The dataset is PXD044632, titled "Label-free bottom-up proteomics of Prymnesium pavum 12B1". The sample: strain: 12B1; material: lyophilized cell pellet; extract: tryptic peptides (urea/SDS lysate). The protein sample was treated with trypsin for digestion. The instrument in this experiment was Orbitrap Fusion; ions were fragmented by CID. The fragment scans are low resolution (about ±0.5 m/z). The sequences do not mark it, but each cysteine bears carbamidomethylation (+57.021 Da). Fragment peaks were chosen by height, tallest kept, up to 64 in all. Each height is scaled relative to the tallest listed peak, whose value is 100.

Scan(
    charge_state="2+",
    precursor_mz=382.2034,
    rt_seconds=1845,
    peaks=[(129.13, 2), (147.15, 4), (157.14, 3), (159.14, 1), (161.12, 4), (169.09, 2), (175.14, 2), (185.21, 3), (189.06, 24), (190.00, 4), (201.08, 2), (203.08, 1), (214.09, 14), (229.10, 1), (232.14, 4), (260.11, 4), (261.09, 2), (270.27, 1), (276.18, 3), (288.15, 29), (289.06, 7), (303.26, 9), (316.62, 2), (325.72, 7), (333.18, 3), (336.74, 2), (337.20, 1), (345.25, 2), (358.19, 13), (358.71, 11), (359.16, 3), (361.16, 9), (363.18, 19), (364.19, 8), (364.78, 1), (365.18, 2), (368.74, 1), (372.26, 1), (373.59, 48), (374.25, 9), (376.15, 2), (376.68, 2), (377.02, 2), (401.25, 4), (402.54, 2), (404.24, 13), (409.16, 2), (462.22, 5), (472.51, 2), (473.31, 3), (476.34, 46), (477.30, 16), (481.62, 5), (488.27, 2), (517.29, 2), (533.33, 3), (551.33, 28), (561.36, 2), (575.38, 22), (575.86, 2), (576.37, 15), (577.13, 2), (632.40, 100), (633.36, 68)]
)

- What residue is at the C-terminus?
  Lysine, i.e. K.

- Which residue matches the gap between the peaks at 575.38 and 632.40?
  The spacing of 57.02 matches glycine (G), whose residue mass is 57.02.

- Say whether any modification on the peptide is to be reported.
  None.

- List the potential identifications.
  MGVLSEK
Probability correct: 0.99

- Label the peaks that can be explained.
  y1 147.15 | y2 276.18 | y3 363.18 | y4 476.34 | y5 575.38 | y6 632.40 | b2 189.06 | b3 288.15 | b4 401.25 | a2 161.12 | a3 260.11 | parent-H2O^2 373.59 | y4 13C 477.30